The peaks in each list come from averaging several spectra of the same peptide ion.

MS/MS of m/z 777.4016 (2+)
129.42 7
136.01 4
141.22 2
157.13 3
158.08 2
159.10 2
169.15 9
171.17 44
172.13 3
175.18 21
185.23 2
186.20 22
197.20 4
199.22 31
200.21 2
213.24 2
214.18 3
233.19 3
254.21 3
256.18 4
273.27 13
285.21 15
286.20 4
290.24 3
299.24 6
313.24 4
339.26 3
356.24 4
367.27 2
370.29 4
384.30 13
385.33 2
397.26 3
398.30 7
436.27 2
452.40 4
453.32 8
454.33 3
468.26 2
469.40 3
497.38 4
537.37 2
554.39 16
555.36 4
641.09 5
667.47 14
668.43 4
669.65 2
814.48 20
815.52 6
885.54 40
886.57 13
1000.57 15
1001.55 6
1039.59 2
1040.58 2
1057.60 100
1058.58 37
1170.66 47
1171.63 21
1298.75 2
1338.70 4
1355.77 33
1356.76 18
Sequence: VVGQIGDAFLTYDR
Estimated confidence: high
PTMs: none; Chemical formula: C70H108N18O22; Calculated monoisotopic mass: 1552.7886 Da; Intensity explained: 81%; Order not shown by the fragments: L10-T11
Annotated peaks:
136.01  Imm-Y
157.13  y1-H2O
171.17  a2
175.18  y1
199.22  b2
256.18  b3
273.27  y2-NH3
290.24  y2
356.24  a4
367.27  b4-NH3
384.30  b4
385.33  b4 iso1
436.27  y3-NH3
453.32  y3
454.33  y3 iso1
469.40  a5
497.38  b5
554.39  b6 or y4
667.47  y5
668.43  y5 iso1
814.48  y6
815.52  y6 iso1
885.54  y7
886.57  y7 iso1
1000.57  y8
1001.55  y8 iso1
1039.59  y9-H2O
1040.58  y9-NH3
1057.60  y9
1058.58  y9 iso1
1170.66  y10
1171.63  y10 iso1
1298.75  y11
1338.70  y12-NH3
1355.77  y12
1356.76  y12 iso1

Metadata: organism=Zea mays. The peptide ions were fragmented by HCD. MS2 resolution: low (0.5 m/z tolerance).